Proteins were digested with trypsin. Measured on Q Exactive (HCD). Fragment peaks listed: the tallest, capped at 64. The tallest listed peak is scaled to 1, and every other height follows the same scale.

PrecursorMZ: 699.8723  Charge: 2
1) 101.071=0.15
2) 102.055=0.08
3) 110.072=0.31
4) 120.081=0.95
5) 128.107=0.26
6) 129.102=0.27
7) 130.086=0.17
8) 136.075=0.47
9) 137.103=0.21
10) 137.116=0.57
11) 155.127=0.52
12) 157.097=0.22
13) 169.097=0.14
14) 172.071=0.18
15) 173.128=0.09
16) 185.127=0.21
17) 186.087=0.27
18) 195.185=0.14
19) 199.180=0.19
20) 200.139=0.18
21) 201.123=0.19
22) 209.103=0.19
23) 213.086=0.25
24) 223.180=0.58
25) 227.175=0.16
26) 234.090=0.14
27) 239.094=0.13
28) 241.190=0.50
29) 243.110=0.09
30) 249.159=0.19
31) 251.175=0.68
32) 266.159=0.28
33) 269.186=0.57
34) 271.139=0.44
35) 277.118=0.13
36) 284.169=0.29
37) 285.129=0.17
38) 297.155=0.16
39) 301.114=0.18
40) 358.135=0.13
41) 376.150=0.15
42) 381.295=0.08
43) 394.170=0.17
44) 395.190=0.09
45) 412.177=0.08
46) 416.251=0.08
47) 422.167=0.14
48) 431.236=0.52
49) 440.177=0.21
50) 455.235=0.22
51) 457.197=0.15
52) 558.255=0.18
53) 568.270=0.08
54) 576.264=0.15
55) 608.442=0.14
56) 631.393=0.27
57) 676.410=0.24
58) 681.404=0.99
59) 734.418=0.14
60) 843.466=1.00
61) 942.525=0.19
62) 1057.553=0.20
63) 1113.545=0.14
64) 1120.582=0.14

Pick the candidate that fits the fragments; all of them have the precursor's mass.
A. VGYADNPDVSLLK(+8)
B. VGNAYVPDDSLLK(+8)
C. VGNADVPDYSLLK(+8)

Final answer: C, VGNADVPDYSLLK(+8).

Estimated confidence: 99%
Matched peaks: 155.127 = y1, 381.295 = y3, 631.393 = y5, 843.466 = y7, 942.525 = y8, 1057.553 = y9, 157.097 = b2, 271.139 = b3, 457.197 = b5, 137.116 = y1-H2O, 440.177 = b5-NH3, 129.102 = a2, 243.110 = internal-GNA, 301.114 = internal-NAD, 358.135 = internal-GNAD, 376.150 = internal-PDY, 576.264 = internal-PDYSL, 136.075 = imm. Y